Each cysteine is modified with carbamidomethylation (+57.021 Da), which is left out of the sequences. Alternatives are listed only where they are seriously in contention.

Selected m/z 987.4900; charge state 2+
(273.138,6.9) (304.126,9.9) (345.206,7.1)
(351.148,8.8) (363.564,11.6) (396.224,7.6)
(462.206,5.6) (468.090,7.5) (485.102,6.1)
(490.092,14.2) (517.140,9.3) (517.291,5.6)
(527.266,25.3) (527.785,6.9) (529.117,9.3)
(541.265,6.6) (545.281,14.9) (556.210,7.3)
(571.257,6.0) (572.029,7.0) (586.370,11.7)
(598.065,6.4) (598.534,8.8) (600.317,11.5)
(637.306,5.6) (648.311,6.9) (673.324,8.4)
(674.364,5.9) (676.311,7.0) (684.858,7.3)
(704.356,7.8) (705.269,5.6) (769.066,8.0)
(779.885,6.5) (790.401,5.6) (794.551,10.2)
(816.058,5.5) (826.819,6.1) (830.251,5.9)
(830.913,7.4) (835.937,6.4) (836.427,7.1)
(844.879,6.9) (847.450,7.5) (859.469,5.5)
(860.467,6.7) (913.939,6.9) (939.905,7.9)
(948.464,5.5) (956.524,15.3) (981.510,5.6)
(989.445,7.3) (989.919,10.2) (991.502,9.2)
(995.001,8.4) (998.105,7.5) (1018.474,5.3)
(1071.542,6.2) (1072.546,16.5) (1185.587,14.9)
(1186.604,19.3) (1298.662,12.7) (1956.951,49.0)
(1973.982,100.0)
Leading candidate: TAMLGAMLNDPSGEAQLVR
Certainty: good
Not ruled out: n/a
PTMs: none | Calculated mass: 1972.9710 Da | Error: -2.8 ppm | Explained intensity: 33% | Bonds covered: 8 of 18 | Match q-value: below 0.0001 | Protein: 2,3-dihydro-2,3-dihydroxybenzoate dehydrogenase (entA, F8WJT0) | Residues: 189-207 | Stretches of unproven order: T1-M3, L4-A6, S12-E14, A15-R19
What each peak is: 586.370 = y5+ | 859.469 = y8+ | 956.524 = y9+ | 1071.542 = y10+ | 1185.587 = y11+ | 1298.662 = y12+ | 835.937 = y16++ | 545.281 = b6+ | 676.311 = b7+ | 1018.474 = b10+ | 527.266 = b6-H2O+ | 1973.982 = parent+

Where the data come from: Sample source (organism): Brucella abortus. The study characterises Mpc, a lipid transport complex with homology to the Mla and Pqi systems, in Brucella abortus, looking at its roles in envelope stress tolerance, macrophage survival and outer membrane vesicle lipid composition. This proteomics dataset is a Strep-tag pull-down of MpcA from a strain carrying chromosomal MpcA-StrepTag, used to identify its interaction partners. Cells lysed with DDM buffer and sonicated; avidin blocking; MpcA-StrepTag affinity purification on MagStrep XT beads; FASP tryptic digestion; LC-MS/MS on a timsTOF Pro. Conditions of this sample: material: cell lysate; extract: Strep-tag affinity pull-down of MpcA (MagStrep XT beads). Proteolysis was carried out with trypsin. For these measurements the instrument was timsTOF Pro.